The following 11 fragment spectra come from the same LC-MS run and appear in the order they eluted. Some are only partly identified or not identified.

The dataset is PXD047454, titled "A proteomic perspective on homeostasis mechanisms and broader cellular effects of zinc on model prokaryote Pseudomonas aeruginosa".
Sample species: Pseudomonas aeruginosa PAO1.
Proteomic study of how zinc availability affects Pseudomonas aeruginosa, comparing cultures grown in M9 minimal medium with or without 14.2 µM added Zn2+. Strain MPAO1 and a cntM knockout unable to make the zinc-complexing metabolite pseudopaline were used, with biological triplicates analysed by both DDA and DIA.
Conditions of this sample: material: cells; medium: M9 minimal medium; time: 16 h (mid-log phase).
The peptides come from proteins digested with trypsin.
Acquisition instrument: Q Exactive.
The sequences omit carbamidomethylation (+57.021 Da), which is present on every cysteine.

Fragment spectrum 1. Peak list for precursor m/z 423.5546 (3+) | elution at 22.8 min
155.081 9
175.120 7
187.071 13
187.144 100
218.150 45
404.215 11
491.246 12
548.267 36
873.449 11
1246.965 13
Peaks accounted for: [(187.071, "GE internal"), (187.144, "a2"), (218.150, "y2"), (404.215, "y4"), (491.246, "y5"), (548.267, "y6")]
Shortlist:
* TIKGYGTGSGEAK | 0.90
Molecular formula: C54H89N15O20
Mass error: +0.9 ppm
Protein match: Pyruvate dehydrogenase E1 component (aceE, Q59637)
Organism: Pseudomonas aeruginosa
Precursor neutral mass: 1267.642 Da

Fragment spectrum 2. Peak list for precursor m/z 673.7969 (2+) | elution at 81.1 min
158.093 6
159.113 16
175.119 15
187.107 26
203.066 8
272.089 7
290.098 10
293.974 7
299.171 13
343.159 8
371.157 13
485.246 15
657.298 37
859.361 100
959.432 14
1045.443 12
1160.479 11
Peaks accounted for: [(158.093, "y1-17"), (159.113, "a2"), (175.119, "y1"), (187.107, "b2"), (203.066, "SD internal"), (272.089, "SDS-18 internal"), (290.098, "SDS internal"), (371.157, "b4-18"), (485.246, "y3"), (657.298, "y5"), (859.361, "y7"), (1045.443, "y9"), (1160.479, "y10")]
Shortlist:
* VSDSVSDGDFYR | 0.99
Molecular formula: C57H83N15O23
Mass error: +0.5 ppm
Protein match: Replicative DNA helicase (dnaB, Q9HUN3)
Organism: Pseudomonas aeruginosa
Precursor neutral mass: 1345.579 Da

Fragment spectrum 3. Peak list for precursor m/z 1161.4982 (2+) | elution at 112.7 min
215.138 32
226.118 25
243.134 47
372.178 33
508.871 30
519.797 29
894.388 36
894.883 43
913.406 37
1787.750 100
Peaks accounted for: [(215.138, "a2"), (226.118, "PQ internal"), (243.134, "b2"), (372.178, "b3"), (894.388, "y16^2"), (894.883, "y16^2 iso1"), (913.406, "y8"), (1787.750, "y16")]
Shortlist:
* LEEYPQNDADAYSYSGALCR | 0.60
Precursor neutral mass: 2320.982 Da

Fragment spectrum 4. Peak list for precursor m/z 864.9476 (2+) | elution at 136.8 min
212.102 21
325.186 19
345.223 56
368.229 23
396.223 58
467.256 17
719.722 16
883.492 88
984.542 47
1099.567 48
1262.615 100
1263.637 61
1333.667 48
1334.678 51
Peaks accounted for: [(212.102, "PN internal"), (325.186, "PNL internal"), (345.223, "y3"), (368.229, "a4"), (396.223, "b4"), (467.256, "b5"), (883.492, "y9"), (984.542, "y10"), (1099.567, "y11"), (1262.615, "y12"), (1333.667, "y13"), (1334.678, "y13 iso1")]
Shortlist:
* APNLAYDTPIAAADGLR | 0.90
Molecular formula: C76H121N21O25
Mass error: -2.1 ppm
Protein match: DUF1329 domain-containing protein (PA3081, Q9HZC7)
Organism: Pseudomonas aeruginosa
Precursor neutral mass: 1727.881 Da

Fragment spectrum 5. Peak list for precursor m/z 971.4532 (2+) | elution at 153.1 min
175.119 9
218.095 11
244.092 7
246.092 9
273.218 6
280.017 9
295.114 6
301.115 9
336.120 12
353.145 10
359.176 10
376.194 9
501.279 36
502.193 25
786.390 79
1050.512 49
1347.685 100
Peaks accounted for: [(175.119, "y1"), (244.092, "DQ internal"), (301.115, "GDQ internal"), (336.120, "b3"), (376.194, "y3"), (1050.512, "y9"), (1347.685, "y12")]
Shortlist:
* YGDQMPSLPVLSYDNSR | 0.90
Molecular formula: C84H128N22O29S
Mass error: -1.0 ppm
Protein match: Probable outer membrane protein (PA2760, Q9I083)
Organism: Pseudomonas aeruginosa
Precursor neutral mass: 1940.892 Da

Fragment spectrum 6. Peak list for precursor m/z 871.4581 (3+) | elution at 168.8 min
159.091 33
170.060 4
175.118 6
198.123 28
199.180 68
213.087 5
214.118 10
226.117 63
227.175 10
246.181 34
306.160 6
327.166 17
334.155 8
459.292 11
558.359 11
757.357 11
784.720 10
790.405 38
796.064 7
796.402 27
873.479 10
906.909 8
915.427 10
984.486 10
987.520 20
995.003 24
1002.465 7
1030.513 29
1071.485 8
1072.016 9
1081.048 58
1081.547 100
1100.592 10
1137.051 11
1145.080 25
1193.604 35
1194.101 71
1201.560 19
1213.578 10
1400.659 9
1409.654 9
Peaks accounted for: [(159.091, "Imm-W"), (198.123, "PQ-28 internal"), (199.180, "a2"), (213.087, "PD internal"), (214.118, "VN internal"), (226.117, "PQ internal"), (227.175, "b2"), (246.181, "y2"), (327.166, "PQT internal"), (459.292, "y4"), (558.359, "y5"), (796.064, "y21^3"), (873.479, "y7"), (987.520, "y8"), (995.003, "y17^2"), (1030.513, "y18^2"), (1081.048, "y19^2"), (1081.547, "y19^2 iso1"), (1145.080, "y20^2"), (1193.604, "y21^2"), (1194.101, "y21^2 iso1")]
Shortlist:
* LIPQTAAFRPDATGWNWEVNVVK | 0.90
Molecular formula: C121H182N32O33
Mass error: -0.9 ppm
Protein match: Peptidase M48 domain-containing protein (PA4632, Q9HVF9)
Organism: Pseudomonas aeruginosa
Precursor neutral mass: 2611.352 Da

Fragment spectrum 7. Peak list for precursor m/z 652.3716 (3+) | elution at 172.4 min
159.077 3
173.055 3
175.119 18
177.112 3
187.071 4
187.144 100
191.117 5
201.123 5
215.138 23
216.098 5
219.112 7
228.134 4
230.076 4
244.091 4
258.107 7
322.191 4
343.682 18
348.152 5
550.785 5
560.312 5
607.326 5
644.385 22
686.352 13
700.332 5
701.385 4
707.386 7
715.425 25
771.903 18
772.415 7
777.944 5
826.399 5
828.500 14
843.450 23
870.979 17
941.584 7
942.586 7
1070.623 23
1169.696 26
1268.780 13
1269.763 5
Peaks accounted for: [(159.077, "AS internal"), (175.119, "y1"), (187.071, "GE internal"), (187.144, "a2"), (215.138, "b2"), (216.098, "SQ internal"), (228.134, "QV internal"), (258.107, "GEA internal"), (644.385, "y6"), (715.425, "y7"), (777.944, "y15^2"), (828.500, "y8"), (870.979, "y17^2"), (941.584, "y9"), (942.586, "y9 iso1"), (1070.623, "y10"), (1169.696, "y11"), (1268.780, "y12")]
Shortlist:
* TLGEASQVVELLAGNGLKR | 0.99
Molecular formula: C84H147N25O28
Mass error: +4.2 ppm
Protein match: Phosphoenolpyruvate synthase (ppsA, Q02KR1)
Organism: Pseudomonas aeruginosa
Precursor neutral mass: 1954.093 Da

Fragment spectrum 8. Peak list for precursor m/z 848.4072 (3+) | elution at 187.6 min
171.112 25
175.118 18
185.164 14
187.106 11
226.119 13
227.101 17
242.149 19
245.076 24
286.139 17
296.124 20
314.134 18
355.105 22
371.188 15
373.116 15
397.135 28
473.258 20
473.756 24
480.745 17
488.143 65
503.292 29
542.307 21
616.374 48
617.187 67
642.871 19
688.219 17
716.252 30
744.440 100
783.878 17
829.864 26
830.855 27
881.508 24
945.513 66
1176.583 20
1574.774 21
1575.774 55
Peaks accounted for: [(355.105, "b3-18"), (373.116, "b3"), (473.258, "y8^2"), (488.143, "b4"), (617.187, "b5"), (716.252, "b6"), (881.508, "y8-64"), (945.513, "y8")]
Shortlist:
* [Gln->pyro-Glu]-QTCDEVLQELGINDPQLELAM[Oxidation]K | 0.60
Precursor neutral mass: 2542.200 Da

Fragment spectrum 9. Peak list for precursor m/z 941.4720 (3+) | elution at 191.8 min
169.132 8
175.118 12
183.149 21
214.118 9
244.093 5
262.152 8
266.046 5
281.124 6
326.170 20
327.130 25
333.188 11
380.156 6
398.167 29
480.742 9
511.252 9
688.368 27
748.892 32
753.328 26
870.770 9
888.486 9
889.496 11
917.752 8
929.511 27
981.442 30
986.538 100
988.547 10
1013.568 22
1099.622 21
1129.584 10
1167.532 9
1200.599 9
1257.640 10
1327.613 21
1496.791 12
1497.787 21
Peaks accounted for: [(175.118, "y1"), (244.093, "GDA internal"), (262.152, "y2"), (327.130, "PGGD internal"), (333.188, "y3"), (398.167, "PGGDA internal"), (511.252, "PGGDAI internal"), (688.368, "y6"), (748.892, "y16^2"), (929.511, "y9"), (986.538, "y10"), (1099.622, "y11"), (1496.791, "y16"), (1497.787, "y16 iso1")]
Shortlist:
* GFTPLCPDELPVPGGDAIGGALNQLASR | 0.90
Molecular formula: C123H196N34O40S
Mass error: -4.5 ppm
Protein match: nicotinamidase (PA4918, Q9HUP5)
Organism: Pseudomonas aeruginosa
Precursor neutral mass: 2821.394 Da

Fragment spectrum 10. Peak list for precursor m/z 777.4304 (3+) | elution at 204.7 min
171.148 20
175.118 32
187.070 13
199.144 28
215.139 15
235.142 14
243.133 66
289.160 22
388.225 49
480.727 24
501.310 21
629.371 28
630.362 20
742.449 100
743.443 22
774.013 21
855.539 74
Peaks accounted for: [(171.148, "a2"), (175.118, "y1"), (187.070, "AD internal"), (199.144, "b2"), (215.139, "EI-28 internal"), (243.133, "EI internal"), (289.160, "y2"), (388.225, "y3"), (501.310, "y4"), (629.371, "y5"), (742.449, "y6"), (855.539, "y7")]
Shortlist:
* VVASSAGGASEIADFLLLQLVNR | 0.90
Molecular formula: C103H172N28O33
Mass error: +2.2 ppm
Protein match: Type VI secretion system baseplate component TssK1 (tssK1, Q9I753)
Organism: Pseudomonas aeruginosa
Precursor neutral mass: 2329.269 Da

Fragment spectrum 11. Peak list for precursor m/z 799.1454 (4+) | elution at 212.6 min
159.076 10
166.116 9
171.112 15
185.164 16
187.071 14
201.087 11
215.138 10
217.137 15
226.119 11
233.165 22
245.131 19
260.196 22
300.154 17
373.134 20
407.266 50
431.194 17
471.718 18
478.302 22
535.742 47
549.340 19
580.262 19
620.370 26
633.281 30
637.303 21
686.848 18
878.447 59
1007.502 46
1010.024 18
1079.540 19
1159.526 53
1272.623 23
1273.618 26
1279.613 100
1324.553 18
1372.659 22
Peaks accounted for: [(159.076, "SA internal"), (171.112, "IG internal"), (187.071, "GE internal"), (201.087, "EA internal"), (217.137, "MI-28 internal"), (226.119, "PQ internal"), (233.165, "a2"), (245.131, "MI internal"), (260.196, "y2"), (300.154, "IGE internal"), (373.134, "QED internal"), (407.266, "y3"), (431.194, "MIGE internal"), (478.302, "y4"), (549.340, "y5"), (620.370, "y6"), (633.281, "b5"), (878.447, "y8"), (1007.502, "y9"), (1159.526, "b10"), (1272.623, "b11"), (1273.618, "b11 iso1"), (1279.613, "y13")]
Shortlist:
* LFQEDPQTEAIVMIGEIGGSAEEEAAAFIK | 0.90
Molecular formula: C141H221N33O49S
Mass error: -0.4 ppm
Protein match: Succinate--CoA ligase [ADP-forming] subunit alpha (sucD, Q51567)
Organism: Pseudomonas aeruginosa
Precursor neutral mass: 3192.552 Da